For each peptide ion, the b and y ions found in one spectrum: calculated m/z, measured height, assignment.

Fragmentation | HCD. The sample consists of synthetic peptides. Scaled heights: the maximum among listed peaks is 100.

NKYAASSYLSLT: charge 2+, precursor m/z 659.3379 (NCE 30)
1198.610:6 = b11+
1085.526:65 = b10+
998.494:46 = b9+
912.467:4 = y9+
885.410:100 = b8+
841.430:3 = y8+
770.393:2 = y7+
722.347:73 = b7+
683.361:2 = y6+
635.315:32 = b6+
599.809:2 = b11++
596.329:2 = y5+
548.283:52 = b5+
543.267:24 = b10++
499.751:13 = b9++
477.246:51 = b4+
443.209:14 = b8++
433.266:6 = y4+
406.208:40 = b3+
361.677:6 = b7++
320.182:13 = y3+
243.145:55 = b2+
233.150:95 = y2+
120.066:55 = y1+

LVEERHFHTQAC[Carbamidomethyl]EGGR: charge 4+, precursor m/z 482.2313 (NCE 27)
911.473:3 = b7+
878.378:4 = y8+
777.331:4 = y7+
754.857:10 = b12++
674.841:37 = b11++
650.286:5 = y11++
649.272:17 = y6+
639.323:25 = b10++
604.945:76 = y15+++
578.235:25 = y5+
575.294:5 = b9++
571.922:100 = y14+++
546.588:2 = b13+++
528.908:9 = y13+++
524.770:4 = b8++
508.222:2 = y9++
485.893:1 = y12+++
456.240:6 = b7++
450.230:10 = b11+++
439.693:3 = y8++
426.551:9 = b10+++
418.204:46 = y4+
325.140:2 = y6++
289.621:8 = y5++
289.162:42 = y3+
232.140:3 = y2+
213.160:10 = b2+
175.119:2 = y1+

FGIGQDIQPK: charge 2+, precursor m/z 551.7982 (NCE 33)
955.521:28 = y9+
898.499:12 = y8+
859.431:1 = b8+
785.415:100 = y7+
731.372:1 = b7+
728.394:12 = y6+
618.288:2 = b6+
600.335:17 = y5+
503.261:1 = b5+
485.308:14 = y4+
449.753:3 = y8++
375.203:2 = b4+
372.224:9 = y3+
364.701:1 = y6++
318.181:5 = b3+
244.166:56 = y2+
205.097:26 = b2+
147.113:10 = y1+

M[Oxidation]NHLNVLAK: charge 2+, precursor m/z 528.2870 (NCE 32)
909.461:13 = b8+
908.531:6 = y8+
838.424:30 = b7+
794.488:36 = y7+
725.340:89 = b6+
657.429:45 = y6+
626.271:40 = b5+
544.345:30 = y5+
512.229:19 = b4+
454.769:19 = y8++
430.302:8 = y4+
419.716:4 = b7++
399.145:30 = b3+
397.748:68 = y7++
363.174:9 = b6++
331.234:28 = y3+
313.639:8 = b5++
262.086:19 = b2+
218.150:100 = y2+
147.113:85 = y1+

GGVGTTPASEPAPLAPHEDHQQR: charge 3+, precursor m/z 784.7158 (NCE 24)
1495.740:2 = y13+
1327.650:2 = y11+
1117.513:1 = y9+
1070.014:3 = y20++
1046.476:5 = y8+
1041.504:3 = y19++
990.980:14 = y18++
940.456:100 = y17++
892.926:2 = b19++
891.930:3 = y16++
857.400:2 = b10+
856.411:6 = y15++
812.895:2 = y14++
748.374:18 = y13++
664.329:2 = y11++
641.325:1 = b8+
568.295:3 = y4+
523.742:3 = y8++
473.235:8 = b6+
372.188:3 = b5+
271.140:2 = b4+
214.119:2 = b3+

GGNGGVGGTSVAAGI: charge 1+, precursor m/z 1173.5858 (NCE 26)
1059.543:8 = y13+
1042.491:30 = b14+
985.470:100 = b13+
945.500:23 = y12+
914.433:62 = b12+
888.479:15 = y11+
843.396:62 = b11+
831.457:11 = y10+
744.327:24 = b10+
732.389:77 = y9+
675.367:20 = y8+
657.295:21 = b9+
618.346:7 = y7+
556.247:8 = b8+
517.298:6 = y6+
442.204:14 = b6+
331.198:8 = y4+

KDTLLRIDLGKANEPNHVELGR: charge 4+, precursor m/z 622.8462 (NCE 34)
1125.663:13 = b10+
955.557:13 = b8+
921.490:77 = y8+
881.466:13 = y16++
824.437:28 = y7+
787.428:100 = y21+++
767.410:15 = y14++
749.085:44 = y20+++
715.403:10 = y19+++
710.394:51 = y6+
682.357:13 = y12++
677.708:15 = y18+++
662.901:13 = b12++
640.013:18 = y17+++
639.350:13 = b17+++
618.310:38 = y11++
573.336:92 = y5+
555.649:8 = b15+++
511.943:18 = y14+++
478.282:15 = b8++
474.267:97 = y4+
461.249:72 = y8++
355.701:38 = y6++
345.224:41 = y3+
244.129:26 = b2+
232.140:13 = y2+
175.119:74 = y1+

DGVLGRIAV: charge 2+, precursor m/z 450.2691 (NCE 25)
782.452:9 = b8+
727.482:3 = y7+
711.415:7 = b7+
628.414:100 = y6+
598.331:3 = b6+
515.330:56 = y5+
458.309:2 = y4+
391.730:2 = b8++
385.208:3 = b4+
364.245:5 = y7++
314.711:5 = y6++
272.124:38 = b3+
189.123:4 = y2+
173.056:7 = b2+
118.086:5 = y1+

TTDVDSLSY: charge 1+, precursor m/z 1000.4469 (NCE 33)
732.341:2 = b7+
619.257:11 = b6+
532.225:17 = b5+
382.197:1 = y3+
318.130:100 = b3+
269.113:21 = y2+
203.103:25 = b2+
182.081:5 = y1+

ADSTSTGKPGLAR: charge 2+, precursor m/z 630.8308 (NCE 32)
1074.590:11 = y11+
987.558:11 = y10+
886.510:48 = y9+
799.478:38 = y8+
698.431:54 = y7+
641.409:9 = y6+
595.312:18 = y12++
537.799:75 = y11++
513.314:100 = y5+
494.283:14 = y10++
443.759:15 = y9++
400.243:8 = y8++
274.103:6 = b3+
187.071:11 = b2+
175.119:12 = y1+

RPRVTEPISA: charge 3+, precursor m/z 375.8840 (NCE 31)
836.474:2 = b7+
739.421:3 = b6+
518.799:4 = b9++
475.283:18 = b8++
418.741:100 = b7++
370.214:69 = b6++
305.693:8 = b5++
254.161:1 = b2+
205.635:2 = b3++
177.087:34 = y2+

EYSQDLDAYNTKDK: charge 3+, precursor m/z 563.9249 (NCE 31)
1182.564:27 = y10+
1067.537:16 = y9+
954.453:57 = y8+
839.426:44 = y7+
780.862:4 = y13++
768.389:49 = y6+
699.331:81 = y12++
655.815:21 = y11++
623.231:4 = b5+
605.325:64 = y5+
591.786:100 = y10++
534.272:43 = y9++
508.204:1 = b4+
491.282:31 = y4+
477.730:51 = y8++
420.217:32 = y7++
390.235:17 = y3+
384.698:19 = y6++
303.166:5 = y5++
293.113:14 = b2+
262.140:26 = y2+
147.113:35 = y1+

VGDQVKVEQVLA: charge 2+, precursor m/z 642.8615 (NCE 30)
1082.584:90 = b10+
983.516:100 = b9+
885.540:3 = y8+
855.457:22 = b8+
786.472:7 = y7+
726.414:19 = b7+
627.346:12 = b6+
598.338:2 = b11++
541.796:33 = b10++
499.251:37 = b5+
492.261:92 = b9++
428.232:4 = b8++
400.183:27 = b4+
302.207:3 = y3+
272.124:10 = b3+
203.139:75 = y2+
157.097:6 = b2+